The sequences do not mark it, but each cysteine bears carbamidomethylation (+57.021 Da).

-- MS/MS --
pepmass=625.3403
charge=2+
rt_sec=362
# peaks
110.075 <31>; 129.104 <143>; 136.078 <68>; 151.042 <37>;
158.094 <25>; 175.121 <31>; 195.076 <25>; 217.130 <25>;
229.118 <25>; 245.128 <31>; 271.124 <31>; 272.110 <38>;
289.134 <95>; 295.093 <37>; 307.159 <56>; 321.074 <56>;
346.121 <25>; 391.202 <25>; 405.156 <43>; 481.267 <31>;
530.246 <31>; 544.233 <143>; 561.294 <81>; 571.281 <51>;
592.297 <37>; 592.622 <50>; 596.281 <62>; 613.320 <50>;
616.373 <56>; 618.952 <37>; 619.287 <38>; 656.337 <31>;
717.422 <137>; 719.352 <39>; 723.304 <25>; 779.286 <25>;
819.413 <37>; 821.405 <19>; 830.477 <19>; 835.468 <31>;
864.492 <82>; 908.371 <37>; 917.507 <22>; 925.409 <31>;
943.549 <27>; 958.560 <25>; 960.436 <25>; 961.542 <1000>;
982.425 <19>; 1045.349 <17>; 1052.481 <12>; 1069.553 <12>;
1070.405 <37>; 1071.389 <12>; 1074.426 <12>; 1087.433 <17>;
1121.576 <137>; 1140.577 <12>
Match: KCPFTGTVAIR - 99%
Molecular formula: C55H92N16O15S
Mass error: +0.9 ppm
Share of listed intensity explained: 53%
Backbone bonds with an ion: 6 of 10
Residues whose order the peaks leave open: G6-I10
Peak annotations: y9 961.542, y10 1121.576, y7 717.422, b2 289.134, y8 864.492, y10^2+ 561.294, y6 616.373, CPF internal 405.156, b2-NH3 272.110, b2-H2O 271.124, y1 175.121, PF internal 245.128, y9-H2O 943.549, y1-NH3 158.094

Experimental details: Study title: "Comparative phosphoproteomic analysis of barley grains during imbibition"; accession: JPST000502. Conditions of this sample: organism: Hordeum vulgare; strain: Golden Promise; material: embryo; extract: phosphopeptide enrichment (HAMMOC, titania). The digest was prepared with trypsin. Measurements were performed with TripleTOF 5600 as the instrument.